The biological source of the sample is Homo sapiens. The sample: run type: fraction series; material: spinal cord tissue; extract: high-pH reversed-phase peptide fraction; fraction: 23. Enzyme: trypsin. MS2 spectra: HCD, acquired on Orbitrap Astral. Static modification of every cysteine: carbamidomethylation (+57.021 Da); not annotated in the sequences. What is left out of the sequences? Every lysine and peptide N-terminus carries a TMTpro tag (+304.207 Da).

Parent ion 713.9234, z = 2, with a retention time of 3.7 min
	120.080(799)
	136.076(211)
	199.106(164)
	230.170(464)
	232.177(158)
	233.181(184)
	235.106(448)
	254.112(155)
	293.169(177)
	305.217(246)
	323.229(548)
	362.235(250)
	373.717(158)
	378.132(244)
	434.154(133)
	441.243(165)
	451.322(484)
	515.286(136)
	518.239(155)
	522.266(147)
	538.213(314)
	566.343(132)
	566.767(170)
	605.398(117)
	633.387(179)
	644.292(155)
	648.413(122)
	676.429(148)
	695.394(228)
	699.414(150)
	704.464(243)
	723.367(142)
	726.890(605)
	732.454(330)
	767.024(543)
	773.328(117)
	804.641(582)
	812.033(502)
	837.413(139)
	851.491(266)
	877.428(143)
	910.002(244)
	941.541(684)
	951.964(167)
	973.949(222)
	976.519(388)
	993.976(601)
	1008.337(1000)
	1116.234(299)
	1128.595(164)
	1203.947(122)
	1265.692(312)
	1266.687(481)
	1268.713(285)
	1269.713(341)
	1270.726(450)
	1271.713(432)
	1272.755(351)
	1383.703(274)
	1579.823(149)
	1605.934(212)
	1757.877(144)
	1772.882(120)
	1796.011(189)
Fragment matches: 451.322 [y1], 566.343 [y2], 695.394 [y3], 851.491 [y5], 362.235 [b1], 633.387 [b4], 732.454 [b5], 976.519 [b7], 704.464 [a5]
Sequence: GITGVEDK
Confidence: 0.85
Lower-ranked matches: something else (0.15)
Chemical formula: C50[13C]14H109N11[15N]4O20; Calculated monoisotopic mass: 1425.8324 Da; Intensity explained: 14%; Cleavages seen: 6 of 7; Taxon: Homo sapiens; Measured neutral mass: 1425.832 Da